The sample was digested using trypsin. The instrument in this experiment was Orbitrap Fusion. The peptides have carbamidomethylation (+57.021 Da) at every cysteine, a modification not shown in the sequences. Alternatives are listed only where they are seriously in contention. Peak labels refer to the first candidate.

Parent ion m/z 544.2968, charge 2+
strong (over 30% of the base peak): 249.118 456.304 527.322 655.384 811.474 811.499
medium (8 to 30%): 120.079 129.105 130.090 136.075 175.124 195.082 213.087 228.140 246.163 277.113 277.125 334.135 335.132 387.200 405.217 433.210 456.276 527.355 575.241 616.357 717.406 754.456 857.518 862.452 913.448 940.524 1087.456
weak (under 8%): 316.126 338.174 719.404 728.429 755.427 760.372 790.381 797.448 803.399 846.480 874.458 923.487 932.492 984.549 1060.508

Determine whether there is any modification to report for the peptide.
The answer is no.

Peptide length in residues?
The peptide is 10 residues long.

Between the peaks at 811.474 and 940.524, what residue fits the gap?
Gap: 129.050 | Match: glutamate (E) | Residue mass: 129.043

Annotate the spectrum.
120.079 [F immonium]; 249.118 [a2]; 277.113 [b2]; 316.126 [b3-H2O]; 334.135 [b3]; 433.210 [b4]; 527.322 [y5]; 655.384 [y6]; 754.456 [y7]; 811.474 [y8]; 923.487 [y9-NH3]; 940.524 [y9]

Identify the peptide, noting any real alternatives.
FEGVQAPLAR
Confidence in the match: 0.99

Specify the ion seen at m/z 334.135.
The identity of the m/z 334.135 peak is b3: the first 3 residues (FEG), charge 1+.

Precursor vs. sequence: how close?
theoretical_mz=544.2984; error=-2.9 ppm.

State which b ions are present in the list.
b2, b3 and b4.